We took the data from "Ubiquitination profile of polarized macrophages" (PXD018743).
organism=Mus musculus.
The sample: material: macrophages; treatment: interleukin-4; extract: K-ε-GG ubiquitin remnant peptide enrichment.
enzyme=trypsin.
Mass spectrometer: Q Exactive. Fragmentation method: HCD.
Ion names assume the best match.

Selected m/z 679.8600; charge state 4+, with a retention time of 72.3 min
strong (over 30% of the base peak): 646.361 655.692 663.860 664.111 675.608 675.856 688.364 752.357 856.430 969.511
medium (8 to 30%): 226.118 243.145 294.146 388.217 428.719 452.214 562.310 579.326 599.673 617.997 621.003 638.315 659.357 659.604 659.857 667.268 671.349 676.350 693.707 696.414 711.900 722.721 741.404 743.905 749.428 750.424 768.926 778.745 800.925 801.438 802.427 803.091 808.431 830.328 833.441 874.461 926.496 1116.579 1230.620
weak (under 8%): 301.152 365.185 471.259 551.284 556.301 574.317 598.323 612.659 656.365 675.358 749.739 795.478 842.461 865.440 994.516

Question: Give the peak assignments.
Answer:
ion	m/z
internal NK	243.145
y2	294.146
internal NSV	301.152
y3	365.185
y4-CH4SO	388.217
b7++	428.719
y4	452.214
y5	551.284
y6-CH4SO	574.317
b15+++	617.997
y16+++	621.003
y6	638.315
b16+++	655.692
prec-CH4SO++++	663.860
prec-CH4SO++++ isotope	664.111
b11-NH3++	671.349
prec-H2O++++	675.358
prec-NH3++++	675.608
prec-NH3++++ isotope	675.856
y7-CH4SO	688.364
b17+++	693.707
y13-CH4SO++	711.900
b18+++	722.721
b6	741.404
y13++	743.905
y7	752.357
y14-CH4SO++	768.926
y14++	800.925
b21+++	808.431
y15-CH4SO++	842.461
b7	856.430
y8	865.440
y15++	874.461
b15++	926.496
b8	969.511
b9	1116.579
b10	1230.620

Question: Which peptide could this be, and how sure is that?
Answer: LIRGWDDLFNKVKEHINSVSAM(+15.99)K (prob. 0.99)